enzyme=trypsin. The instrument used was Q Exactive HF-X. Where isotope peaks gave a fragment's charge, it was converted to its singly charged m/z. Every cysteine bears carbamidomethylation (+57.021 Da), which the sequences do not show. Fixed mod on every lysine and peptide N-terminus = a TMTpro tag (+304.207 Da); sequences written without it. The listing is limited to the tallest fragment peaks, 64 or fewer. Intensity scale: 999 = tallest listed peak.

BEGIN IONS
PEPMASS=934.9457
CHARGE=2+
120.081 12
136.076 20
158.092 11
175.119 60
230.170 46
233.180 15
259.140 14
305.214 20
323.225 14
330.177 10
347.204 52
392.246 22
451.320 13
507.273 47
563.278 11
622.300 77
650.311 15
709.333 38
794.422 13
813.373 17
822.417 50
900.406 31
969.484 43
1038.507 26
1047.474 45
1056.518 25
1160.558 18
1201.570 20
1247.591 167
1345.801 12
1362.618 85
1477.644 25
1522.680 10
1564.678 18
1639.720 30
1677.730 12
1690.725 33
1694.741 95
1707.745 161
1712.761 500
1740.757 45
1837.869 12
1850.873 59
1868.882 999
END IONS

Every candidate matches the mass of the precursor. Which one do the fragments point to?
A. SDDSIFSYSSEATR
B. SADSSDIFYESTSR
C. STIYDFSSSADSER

A: SDDSIFSYSSEATR. Matching the b and y ions to the spectrum gives 19 for A, 4 for B and 4 for C.

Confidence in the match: 99%
Explained peaks: 120.08 (F immonium); 136.08 (Y immonium); 158.09 (y1-NH3); 175.12 (y1); 259.14 (y2-NH3); 305.21 (cleaved tag); 330.18 (y3-NH3); 347.20 (y3); 392.25 (b1); 507.27 (b2); 563.28 (y5); 622.30 (b3); 650.31 (y6); 709.33 (b4); 794.42 (a5); 813.37 (y7); 822.42 (b5); 900.41 (y8); 969.48 (b6); 1038.51 (b7-H2O); 1047.47 (y9); 1056.52 (b7); 1160.56 (y10); 1201.57 (b8-H2O); 1247.59 (y11); 1362.62 (y12); 1477.64 (y13); 1522.68 (b11); 1868.88 (precursor)